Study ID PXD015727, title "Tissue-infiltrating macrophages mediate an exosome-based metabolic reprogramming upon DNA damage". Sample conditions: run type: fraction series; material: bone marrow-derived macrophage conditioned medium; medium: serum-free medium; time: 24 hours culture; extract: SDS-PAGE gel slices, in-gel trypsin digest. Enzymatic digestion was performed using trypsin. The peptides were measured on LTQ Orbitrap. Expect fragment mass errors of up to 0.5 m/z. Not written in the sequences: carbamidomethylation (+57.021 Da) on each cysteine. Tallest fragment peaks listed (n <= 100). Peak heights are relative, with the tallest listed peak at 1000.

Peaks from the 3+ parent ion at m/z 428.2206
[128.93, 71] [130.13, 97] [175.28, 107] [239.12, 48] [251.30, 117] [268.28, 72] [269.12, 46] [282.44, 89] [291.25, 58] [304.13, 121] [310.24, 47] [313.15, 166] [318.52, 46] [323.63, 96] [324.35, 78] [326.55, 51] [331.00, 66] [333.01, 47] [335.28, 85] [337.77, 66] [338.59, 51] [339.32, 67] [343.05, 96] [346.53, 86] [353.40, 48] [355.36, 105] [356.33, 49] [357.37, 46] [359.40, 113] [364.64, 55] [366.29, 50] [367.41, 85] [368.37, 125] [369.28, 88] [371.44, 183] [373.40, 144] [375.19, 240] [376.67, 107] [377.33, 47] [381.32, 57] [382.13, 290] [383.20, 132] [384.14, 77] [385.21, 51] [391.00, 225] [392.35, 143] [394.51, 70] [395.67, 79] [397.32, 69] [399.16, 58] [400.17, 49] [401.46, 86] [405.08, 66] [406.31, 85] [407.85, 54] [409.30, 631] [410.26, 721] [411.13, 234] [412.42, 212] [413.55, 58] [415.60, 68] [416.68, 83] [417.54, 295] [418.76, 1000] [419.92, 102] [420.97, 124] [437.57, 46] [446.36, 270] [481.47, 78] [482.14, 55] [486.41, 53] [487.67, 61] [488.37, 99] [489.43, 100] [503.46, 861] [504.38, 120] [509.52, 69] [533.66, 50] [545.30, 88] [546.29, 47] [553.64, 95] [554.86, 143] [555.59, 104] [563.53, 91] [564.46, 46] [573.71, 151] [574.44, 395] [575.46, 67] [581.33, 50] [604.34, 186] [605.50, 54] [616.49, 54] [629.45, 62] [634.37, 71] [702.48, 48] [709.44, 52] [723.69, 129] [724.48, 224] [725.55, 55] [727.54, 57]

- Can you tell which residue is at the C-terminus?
  Arginine (R)

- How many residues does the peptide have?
  It contains 11 residues.

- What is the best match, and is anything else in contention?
  HKWEQAGAAER
Est. probability: 99%
Competing matches: -

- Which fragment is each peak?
  503.46 = y5; 410.26 = b7-H2O^2+; 574.44 = y6; 446.36 = y4; 375.19 = y3; 391.00 = b6^2+; 573.71 = y10^2+; 554.86 = b10^2+; 304.13 = y2; 504.38 = y5 iso1; 175.28 = y1; 355.36 = b5^2+; 575.46 = y6 iso1; 709.44 = b5; 581.33 = b4; 702.48 = y7

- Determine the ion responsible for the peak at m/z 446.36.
  m/z 446.36, ion y4, the last 4 residues (AAER), charge 1+.